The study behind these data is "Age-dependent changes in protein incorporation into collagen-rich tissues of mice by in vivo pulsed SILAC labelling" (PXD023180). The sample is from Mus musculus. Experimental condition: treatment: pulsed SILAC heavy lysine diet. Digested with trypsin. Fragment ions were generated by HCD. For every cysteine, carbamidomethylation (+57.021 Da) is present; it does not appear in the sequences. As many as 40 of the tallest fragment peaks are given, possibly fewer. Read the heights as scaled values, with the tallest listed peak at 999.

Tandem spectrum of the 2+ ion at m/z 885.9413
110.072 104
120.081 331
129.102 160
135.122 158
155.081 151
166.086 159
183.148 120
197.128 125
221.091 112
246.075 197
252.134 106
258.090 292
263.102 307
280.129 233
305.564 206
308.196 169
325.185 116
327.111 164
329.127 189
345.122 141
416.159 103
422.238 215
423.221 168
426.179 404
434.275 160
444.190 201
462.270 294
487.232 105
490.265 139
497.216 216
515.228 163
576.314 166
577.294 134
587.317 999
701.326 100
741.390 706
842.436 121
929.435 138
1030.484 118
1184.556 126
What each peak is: y1 +F at 166.086, y2 +N at 280.129, y4 +PI at 490.265, y5 +P at 587.317, y7 +PG at 741.390, y8 +T at 842.436, b3 +APC at 329.127, b4 +S at 416.159, b5 +V at 515.228, b7 +SV at 701.326, b9 +LD at 929.435, b10 +T at 1030.484, b12 +PG at 1184.556, y2-17 at 263.102, b5-18 at 497.216, a5 at 487.232, int PG at 155.081, int PGP at 252.134, int PC at 258.090, int PPI at 308.196, int PIN at 325.185, int PCS-18 at 327.111, int PCS at 345.122, int PPIN at 422.238, int PCSV at 444.190, int PGPPI at 462.270, int PGPPIN at 576.314, imm F at 120.081
ID: APCSVSVLDTPGPPINF
Chance of being right: 99%
Chemical formula: C79H123N19O25S | Mass error: +1.3 ppm | Matched intensity: 75% | Bond coverage: 10 of 16 | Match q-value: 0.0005 | Protein's organism: Mus musculus | Termini: one end was not made by the enzyme